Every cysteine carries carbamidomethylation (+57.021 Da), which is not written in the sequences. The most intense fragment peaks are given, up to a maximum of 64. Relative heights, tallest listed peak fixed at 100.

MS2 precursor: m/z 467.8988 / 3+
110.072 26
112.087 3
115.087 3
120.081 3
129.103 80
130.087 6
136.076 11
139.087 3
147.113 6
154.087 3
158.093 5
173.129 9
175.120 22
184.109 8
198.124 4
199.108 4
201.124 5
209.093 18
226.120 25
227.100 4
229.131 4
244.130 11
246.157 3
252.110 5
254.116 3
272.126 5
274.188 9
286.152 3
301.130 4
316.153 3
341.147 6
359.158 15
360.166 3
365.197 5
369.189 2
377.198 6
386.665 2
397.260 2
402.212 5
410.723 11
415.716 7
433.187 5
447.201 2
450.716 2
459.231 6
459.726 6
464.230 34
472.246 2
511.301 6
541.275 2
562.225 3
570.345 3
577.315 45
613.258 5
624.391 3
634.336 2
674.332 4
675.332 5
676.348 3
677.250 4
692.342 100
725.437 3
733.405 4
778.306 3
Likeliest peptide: REM[Oxidation]EDTLNHLK 90%
Mods: oxidation on M3 | Explained intensity: 26% | Backbone bonds with an ion: 8 of 10 | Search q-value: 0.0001 | Protein's organism: Homo sapiens
Peak identities:
y1-H2O: 129.103
immonium H: 110.072
y1: 147.113
y1-NH3: 130.087
y4: 511.301
b3: 433.187
b5-CH4SO: 613.258
b5: 677.250
y5: 624.391
b2: 286.152
immonium R-NH3: 112.087
b4: 562.225
b6: 778.306
y6: 725.437
y3: 397.260
b3-CH4SO: 369.189

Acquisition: Source species: Homo sapiens. Proteolysis: trypsin. Mass spectrometer: Q Exactive HF.